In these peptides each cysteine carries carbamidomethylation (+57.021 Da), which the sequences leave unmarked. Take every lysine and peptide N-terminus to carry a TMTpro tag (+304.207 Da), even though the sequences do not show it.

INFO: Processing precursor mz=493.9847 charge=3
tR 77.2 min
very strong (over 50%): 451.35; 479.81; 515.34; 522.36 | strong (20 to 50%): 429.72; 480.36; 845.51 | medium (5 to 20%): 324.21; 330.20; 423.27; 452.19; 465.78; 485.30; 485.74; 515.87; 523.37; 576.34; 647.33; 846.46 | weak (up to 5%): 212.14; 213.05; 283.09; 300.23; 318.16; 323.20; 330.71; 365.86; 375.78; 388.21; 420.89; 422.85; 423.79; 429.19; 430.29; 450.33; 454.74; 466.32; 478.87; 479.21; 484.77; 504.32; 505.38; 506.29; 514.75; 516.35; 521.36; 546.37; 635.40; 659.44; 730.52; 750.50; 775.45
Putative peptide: QLIADIAK
Est. probability: 99%
PTMs: only the fixed ones
Calculated monoisotopic mass: 1478.9318 Da
Precursor error: +0.3 ppm
Bond coverage: 5 of 7
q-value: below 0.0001
Source protein: Putative DNA-binding protein (KY5_3491, A0A291Q9Y5)
Residues: 274-281
Species: Streptomyces formicae
Neutral mass: 1478.932 Da
Ion assignments: 479.81 b6++, 522.36 y2+, 515.34 b7++, 451.35 y1+, 845.51 b5+, 423.27 b5++, 523.37 y2+ iso1, 452.19 y1+ iso1, 846.46 b5+ iso1, 659.44 b3+, 365.86 b4++, 730.52 b4+, 750.50 y4+

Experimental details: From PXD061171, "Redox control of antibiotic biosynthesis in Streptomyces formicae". Material from Streptomyces formicae was analysed. The sample: material: whole-cell biomass; medium: SFM agar; time: 5 days growth. The protease used was trypsin. Fragmentation was carried out by CID, with Orbitrap Eclipse as the instrument. Fragment masses are of low resolution, good to about 0.5 m/z.